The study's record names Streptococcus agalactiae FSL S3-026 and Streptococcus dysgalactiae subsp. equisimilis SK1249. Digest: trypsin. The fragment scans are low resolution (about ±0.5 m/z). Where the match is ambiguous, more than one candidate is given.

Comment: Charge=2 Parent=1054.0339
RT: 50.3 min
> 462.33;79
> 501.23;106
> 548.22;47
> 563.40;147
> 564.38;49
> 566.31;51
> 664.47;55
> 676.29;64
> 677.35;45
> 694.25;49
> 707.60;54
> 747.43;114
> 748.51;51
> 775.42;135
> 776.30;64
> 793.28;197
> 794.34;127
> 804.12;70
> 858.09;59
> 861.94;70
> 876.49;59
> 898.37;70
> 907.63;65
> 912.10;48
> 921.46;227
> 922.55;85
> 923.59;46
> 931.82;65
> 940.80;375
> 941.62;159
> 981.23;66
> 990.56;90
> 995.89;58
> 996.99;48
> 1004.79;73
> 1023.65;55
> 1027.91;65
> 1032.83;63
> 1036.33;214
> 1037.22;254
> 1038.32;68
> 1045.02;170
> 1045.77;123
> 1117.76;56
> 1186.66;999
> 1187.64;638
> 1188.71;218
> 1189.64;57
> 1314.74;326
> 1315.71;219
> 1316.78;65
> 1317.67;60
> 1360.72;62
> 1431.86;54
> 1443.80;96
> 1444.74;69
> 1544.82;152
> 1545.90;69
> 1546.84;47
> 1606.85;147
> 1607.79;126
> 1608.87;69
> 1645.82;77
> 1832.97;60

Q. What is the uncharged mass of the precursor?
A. Mass (neutral) 2106.053 Da, computed as (m/z − 1.00728) × 2.

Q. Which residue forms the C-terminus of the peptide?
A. It is lysine (K).

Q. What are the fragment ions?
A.
- 462.33: y4
- 563.40: y5 +T
- 676.29: y6 +I
- 747.43: y7 +A
- 876.49: y8 +E
- 990.56: y9 +N
- 1186.66: y11 +PV
- 1314.74: y12 +K
- 1443.80: y13 +E
- 1606.85: y14 +Y
- 804.12: y14^2
- 912.10: y16^2 +TD
- 940.80: y17^2 +G
- 501.23: b5
- 664.47: b6 +Y
- 793.28: b7 +E
- 921.46: b8 +K
- 1360.72: b12
- 1544.82: b14 +AI
- 1645.82: b15 +T
- 775.42: b7-18
- 1045.02: precursor-18^2
- 564.38: y5 isotope
- 748.51: y7 isotope
- 794.34: b7 isotope
- 922.55: b8 isotope
- 1187.64: y11 isotope
- 1315.71: y12 isotope
- 1444.74: y13 isotope
- 1545.90: b14 isotope
- 1607.79: y14 isotope

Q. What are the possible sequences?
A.
#1 VQGTDYEKPVNEAITSVEK (0.99)